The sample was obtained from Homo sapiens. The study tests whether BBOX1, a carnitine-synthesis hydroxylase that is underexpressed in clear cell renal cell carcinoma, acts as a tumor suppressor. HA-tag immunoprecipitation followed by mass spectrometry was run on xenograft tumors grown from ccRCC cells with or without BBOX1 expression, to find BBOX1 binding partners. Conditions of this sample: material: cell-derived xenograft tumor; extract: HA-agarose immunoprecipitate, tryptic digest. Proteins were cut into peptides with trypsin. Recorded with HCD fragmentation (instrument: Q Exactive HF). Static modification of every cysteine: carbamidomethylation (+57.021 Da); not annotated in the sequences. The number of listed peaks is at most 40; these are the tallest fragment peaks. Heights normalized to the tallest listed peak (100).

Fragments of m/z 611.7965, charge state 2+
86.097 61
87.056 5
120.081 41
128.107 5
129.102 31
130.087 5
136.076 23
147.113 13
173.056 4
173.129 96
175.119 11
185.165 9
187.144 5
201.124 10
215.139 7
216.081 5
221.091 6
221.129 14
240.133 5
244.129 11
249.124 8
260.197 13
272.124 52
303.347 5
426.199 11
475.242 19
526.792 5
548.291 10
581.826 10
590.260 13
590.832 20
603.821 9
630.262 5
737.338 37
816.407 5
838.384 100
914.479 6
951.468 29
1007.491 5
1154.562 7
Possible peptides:
  GDVITFDNWR - 99%
Molecular formula: C55H79N15O17; Cleavages seen: 6 of 9; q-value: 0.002; Protein: Gamma-butyrobetaine dioxygenase (BBOX1, O75936); Residues: 335-344; Taxon: Homo sapiens; Neutral mass: 1221.578 Da; Specificity: one end was not made by the enzyme; Stretches of unproven order: G1-D2, F6-D7, N8-W9
Labelled peaks:
838.38  y6+
86.10  immonium L/I
272.12  b3+
120.08  immonium F
737.34  y5+
951.47  y7+
475.24  y3+
221.13  int TF-CO
244.13  a3+
175.12  y1+
249.12  int TF
215.14  int IT
187.14  int IT-CO
87.06  immonium N
173.06  b2+